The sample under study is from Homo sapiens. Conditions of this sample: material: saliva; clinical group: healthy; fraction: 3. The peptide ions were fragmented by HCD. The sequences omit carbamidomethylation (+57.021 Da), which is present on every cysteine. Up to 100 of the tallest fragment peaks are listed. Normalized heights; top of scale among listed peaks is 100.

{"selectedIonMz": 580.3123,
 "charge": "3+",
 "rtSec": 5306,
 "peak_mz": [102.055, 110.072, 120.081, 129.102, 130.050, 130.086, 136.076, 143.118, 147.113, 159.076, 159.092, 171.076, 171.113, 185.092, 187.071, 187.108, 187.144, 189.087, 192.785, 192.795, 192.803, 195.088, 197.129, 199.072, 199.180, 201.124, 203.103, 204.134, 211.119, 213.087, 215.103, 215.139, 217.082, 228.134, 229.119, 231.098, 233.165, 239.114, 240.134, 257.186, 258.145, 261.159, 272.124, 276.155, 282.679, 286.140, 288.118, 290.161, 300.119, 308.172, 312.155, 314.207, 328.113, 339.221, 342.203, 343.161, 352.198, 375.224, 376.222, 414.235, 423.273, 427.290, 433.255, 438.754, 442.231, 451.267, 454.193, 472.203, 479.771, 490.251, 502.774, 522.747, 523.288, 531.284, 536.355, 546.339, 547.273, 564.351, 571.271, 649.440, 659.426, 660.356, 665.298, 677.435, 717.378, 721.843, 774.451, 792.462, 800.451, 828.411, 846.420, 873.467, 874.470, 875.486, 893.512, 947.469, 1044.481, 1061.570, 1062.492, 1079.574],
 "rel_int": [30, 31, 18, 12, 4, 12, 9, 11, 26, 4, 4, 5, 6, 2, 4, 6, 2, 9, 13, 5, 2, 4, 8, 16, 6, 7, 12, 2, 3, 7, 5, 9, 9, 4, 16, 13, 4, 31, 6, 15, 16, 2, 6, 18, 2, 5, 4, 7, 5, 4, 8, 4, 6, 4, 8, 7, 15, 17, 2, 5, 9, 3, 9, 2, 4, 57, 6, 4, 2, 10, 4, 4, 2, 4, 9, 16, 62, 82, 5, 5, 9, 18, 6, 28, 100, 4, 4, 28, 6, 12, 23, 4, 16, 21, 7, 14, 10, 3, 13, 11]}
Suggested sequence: HTLVLLDTEGLGDVEK - 0.99
PTMs: none; Formula: C76H127N19O27; Monoisotopic mass: 1737.9149 Da; Precursor error: +0.1 ppm; Neutral mass: 1737.915 Da; Order taken from the database: H1-T2
Peak assignments: [(717.378, "y7"), (564.351, "b5"), (547.273, "y5"), (451.267, "b4"), (110.072, "immonium H"), (239.114, "b2"), (102.055, "immonium E"), (677.435, "b6"), (792.462, "b7"), (147.113, "y1"), (846.420, "y8"), (660.356, "y6"), (276.155, "y2"), (375.224, "y3"), (229.119, "LD internal"), (199.072, "DT-H2O internal"), (546.339, "b5-H2O"), (258.145, "y2-H2O"), (352.198, "b3"), (947.469, "y9"), (1062.492, "y10"), (231.098, "TE internal"), (129.102, "y1-H2O"), (828.411, "y8-H2O"), (130.086, "y1-NH3"), (203.103, "TE-CO internal"), (1079.574, "b10"), (143.118, "GL-CO internal"), (490.251, "y4"), (1044.481, "y10-H2O"), (423.273, "a4"), (659.426, "b6-H2O"), (536.355, "a5"), (189.087, "DT-CO internal"), (217.082, "DT internal"), (433.255, "b4-H2O"), (215.139, "TL internal"), (342.203, "LLD internal"), (197.129, "TL-H2O internal"), (343.161, "GLGD internal"), (213.087, "TE-H2O internal"), (201.124, "LD-CO internal"), (893.512, "b8"), (272.124, "GDV internal"), (187.108, "DV-CO internal"), (171.113, "GL internal"), (286.140, "LGD internal"), (649.440, "a6"), (215.103, "DV internal"), (502.774, "b9-H2O++"), (339.221, "b6++"), (288.118, "TEG internal"), (187.071, "EG internal"), (314.207, "TLV internal"), (774.451, "b7-H2O"), (522.747, "y10-H2O++"), (228.134, "GLG internal"), (159.076, "EG-CO internal"), (531.284, "b10-H2O++"), (1061.570, "b10-H2O"), (211.119, "a2"), (427.290, "TLVL internal"), (187.144, "TL-CO internal"), (282.679, "b5++")]